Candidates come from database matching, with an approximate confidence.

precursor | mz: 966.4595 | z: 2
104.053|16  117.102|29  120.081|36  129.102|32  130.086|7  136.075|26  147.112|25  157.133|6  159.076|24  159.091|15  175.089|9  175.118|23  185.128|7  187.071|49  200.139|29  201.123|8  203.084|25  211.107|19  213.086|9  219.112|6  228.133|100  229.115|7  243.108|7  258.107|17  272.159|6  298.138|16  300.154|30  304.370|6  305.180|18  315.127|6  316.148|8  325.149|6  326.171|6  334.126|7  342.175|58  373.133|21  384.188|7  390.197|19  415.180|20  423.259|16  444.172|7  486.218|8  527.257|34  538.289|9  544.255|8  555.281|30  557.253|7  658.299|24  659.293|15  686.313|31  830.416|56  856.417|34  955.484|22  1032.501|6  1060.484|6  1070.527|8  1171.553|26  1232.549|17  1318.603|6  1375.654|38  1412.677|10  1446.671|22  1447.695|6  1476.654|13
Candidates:
  DALDAAGFTDVGIMSYSAK [firm, 99%]
PTMs: none | Elemental formula: C84H130N20O30S | Monoisotopic mass: 1930.8982 Da | Share of listed intensity explained: 50% | Backbone bonds with an ion: 13 of 18 | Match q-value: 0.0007 | Precursor neutral mass: 1930.904 Da
Fragment matches:
- y1 +K, 147.112
- y3 +SA, 305.180
- y5 +SY, 555.281
- y6 +M, 686.313
- y8 +GI, 856.417
- y9 +V, 955.484
- y10 +D, 1070.527
- y11 +T, 1171.553
- y13 +GF, 1375.654
- y14 +A, 1446.671
- b2 +DA, 187.071
- b3 +L, 300.154
- b4 +D, 415.180
- b5 +A, 486.218
- b6 +A, 557.253
- y1-H2O, 129.102
- y1-NH3, 130.086
- y2-H2O, 200.139
- y2-NH3, 201.123
- a2, 159.076
- a3, 272.159
- int AL-CO, 157.133
- int AL, 185.128
- int LD, 229.115
- int DAA, 258.107
- int TDV-H2O, 298.138
- int DAAG, 315.127
- int TDV, 316.148
- imm(M), 104.053
- imm(F), 120.081
- imm(Y), 136.075

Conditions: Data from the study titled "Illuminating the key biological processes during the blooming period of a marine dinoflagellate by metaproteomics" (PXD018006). Sample from Prorocentrum donghaiense. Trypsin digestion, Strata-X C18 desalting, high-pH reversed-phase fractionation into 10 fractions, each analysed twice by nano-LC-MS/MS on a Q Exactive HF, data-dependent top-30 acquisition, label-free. Sample details: material: cells (field phytoplankton); setting: coastal sea, dinoflagellate bloom area; extract: tryptic peptides, high-pH reversed-phase fraction. The sample was digested using trypsin. MS2 spectra: HCD, acquired on Q Exactive HF.